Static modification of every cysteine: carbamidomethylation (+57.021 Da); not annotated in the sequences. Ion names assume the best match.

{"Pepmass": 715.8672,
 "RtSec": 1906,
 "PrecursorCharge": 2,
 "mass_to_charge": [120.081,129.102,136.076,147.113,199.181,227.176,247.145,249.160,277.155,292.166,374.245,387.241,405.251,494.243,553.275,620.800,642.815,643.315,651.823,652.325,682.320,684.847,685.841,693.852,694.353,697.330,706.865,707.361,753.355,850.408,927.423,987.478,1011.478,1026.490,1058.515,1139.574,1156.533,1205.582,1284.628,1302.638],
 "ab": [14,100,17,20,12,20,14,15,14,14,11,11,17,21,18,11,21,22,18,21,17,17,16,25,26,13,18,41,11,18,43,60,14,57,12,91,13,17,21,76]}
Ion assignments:
147.113 y1
927.423 y7
1026.490 y8
1139.574 y9
1302.638 y10
651.823 y10²⁺
292.166 b2
405.251 b3
1284.628 b10
642.815 b10²⁺
129.102 y1-H2O
643.315 y10-NH3²⁺
387.241 b3-H2O
706.865 prec-H2O²⁺
707.361 prec-NH3²⁺
249.160 int(YL-CO)
277.155 int(YL)
136.076 immonium Y
652.325 y10²⁺ M+1
Possible sequences:
  KYLVTEWLNDK, carrying a sodium ion in place of a proton (+21.982 Da) at an undetermined site, probability 0.90
Protein: Histone-lysine N-methyltransferase SETD5 (SETD5, Q9C0A6) | Protein positions: 701-711 | Species: Homo sapiens

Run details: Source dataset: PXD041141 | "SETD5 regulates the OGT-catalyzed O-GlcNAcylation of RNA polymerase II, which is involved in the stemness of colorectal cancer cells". The sample was prepared from Homo sapiens. Conditions of this sample: strain: HEK293T; material: cells, anti-FLAG immunoprecipitate (SETD5 gel band); genotype: Flag-SETD5 and OGT overexpression; treatment: Thiamet-G (OGA inhibitor); extract: anti-FLAG immunoprecipitation, in-gel tryptic digest. The proteins underwent trypsin digestion. Tandem mass spectra were obtained on Orbitrap Fusion Lumos by means of HCD fragmentation.